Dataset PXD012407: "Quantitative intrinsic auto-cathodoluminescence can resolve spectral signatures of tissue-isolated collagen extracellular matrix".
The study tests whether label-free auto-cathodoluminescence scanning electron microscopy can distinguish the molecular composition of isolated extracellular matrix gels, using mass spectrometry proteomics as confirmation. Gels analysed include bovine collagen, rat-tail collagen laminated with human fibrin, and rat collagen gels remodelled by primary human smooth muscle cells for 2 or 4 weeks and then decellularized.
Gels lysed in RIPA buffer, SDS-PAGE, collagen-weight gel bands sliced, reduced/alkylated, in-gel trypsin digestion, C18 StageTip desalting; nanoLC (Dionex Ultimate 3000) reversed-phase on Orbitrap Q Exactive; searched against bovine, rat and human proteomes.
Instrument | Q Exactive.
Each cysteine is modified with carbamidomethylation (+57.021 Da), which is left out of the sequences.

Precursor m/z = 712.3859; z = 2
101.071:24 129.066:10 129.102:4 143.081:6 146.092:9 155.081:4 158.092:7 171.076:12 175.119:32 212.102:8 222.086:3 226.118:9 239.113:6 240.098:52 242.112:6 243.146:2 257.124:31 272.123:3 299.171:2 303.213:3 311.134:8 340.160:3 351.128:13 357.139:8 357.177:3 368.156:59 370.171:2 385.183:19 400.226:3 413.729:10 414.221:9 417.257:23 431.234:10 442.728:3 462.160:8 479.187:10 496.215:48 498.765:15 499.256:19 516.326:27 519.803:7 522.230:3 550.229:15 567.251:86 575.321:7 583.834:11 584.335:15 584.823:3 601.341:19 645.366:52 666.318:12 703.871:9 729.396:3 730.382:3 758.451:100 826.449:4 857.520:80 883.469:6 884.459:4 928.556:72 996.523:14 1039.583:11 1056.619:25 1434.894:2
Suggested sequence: (-nh3)-QQQQAVIEVNKR (firm, 99%)
PTMs: ammonia loss on the N-terminus
Intensity explained: 79%
Observed mass: 1422.757 Da
Order taken from the database: Q1-Q2
What each peak is: imm(Q) = 101.071 | y1-NH3 = 158.092 | y1 = 175.119 | a2 = 212.102 | b2-H2O = 222.086 | b2 = 240.098 | int(NK) = 243.146 | int(QQ) = 257.124 | int(QAV) = 299.171 | y2 = 303.213 | a3 = 340.160 | b3-NH3 = 351.128 | b3 = 368.156 | int(QQQ) = 385.183 | y3-NH3 = 400.226 | y3 = 417.257 | b4-NH3 = 479.187 | b4 = 496.215 | y4 = 516.326 | y9-H2O++ = 519.803 | b5-NH3 = 550.229 | b5 = 567.251 | y10-H2O++ = 583.834 | y10-H2O++ M+1 = 584.335 | y5 = 645.366 | b6 = 666.318 | precursor-NH3++ = 703.871 | y6 = 758.451 | y7 = 857.520 | y8 = 928.556 | y9-NH3 = 1039.583 | y9 = 1056.619